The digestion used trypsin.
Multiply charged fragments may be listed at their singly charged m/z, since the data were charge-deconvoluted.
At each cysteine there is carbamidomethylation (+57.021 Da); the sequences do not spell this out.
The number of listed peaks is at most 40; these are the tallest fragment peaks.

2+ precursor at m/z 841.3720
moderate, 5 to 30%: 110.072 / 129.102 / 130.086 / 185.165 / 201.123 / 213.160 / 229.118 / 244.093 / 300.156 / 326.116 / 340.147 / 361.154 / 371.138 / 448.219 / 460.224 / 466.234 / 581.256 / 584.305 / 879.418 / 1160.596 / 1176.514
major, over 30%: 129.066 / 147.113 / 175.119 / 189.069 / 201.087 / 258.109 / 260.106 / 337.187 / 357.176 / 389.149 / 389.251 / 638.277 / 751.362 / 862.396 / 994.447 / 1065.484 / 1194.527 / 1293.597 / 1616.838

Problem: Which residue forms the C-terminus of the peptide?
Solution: K, that is, lysine.

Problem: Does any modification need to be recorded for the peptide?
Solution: Yes, the peptide carries oxidation to kynurenine on W14.

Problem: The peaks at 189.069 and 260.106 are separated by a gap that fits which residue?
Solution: The spacing comes out at 71.037. That corresponds to alanine (A), residue mass 71.037.

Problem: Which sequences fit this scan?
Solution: MGAEVEADQLGDEW(kyn)K
Match confidence: 90%

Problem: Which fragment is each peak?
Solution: 129.066 = int. GA, 129.102 = y1-H2O, 130.086 = y1-NH3, 147.113 = y1, 189.069 = b2, 201.087 = int. AE, 201.123 = int. EV-CO, 229.118 = int. EV, 244.093 = int. DQ, 258.109 = int. GAE, 260.106 = b3, 300.156 = int. AEV, 337.187 = y2, 357.176 = int. DQL, 361.154 = a4, 371.138 = b4-H2O, 389.149 = b4, 448.219 = y3-H2O, 466.234 = y3, 581.256 = y4, 638.277 = y5, 751.362 = y6, 862.396 = y7-NH3, 879.418 = y7, 994.447 = y8, 1065.484 = y9, 1176.514 = y10-H2O, 1194.527 = y10, 1293.597 = y11

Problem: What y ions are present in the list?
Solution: y1, y2, y3, y4, y5, y6, y7, y8, y9, y10 and y11.

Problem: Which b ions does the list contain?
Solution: b2, b3 and b4.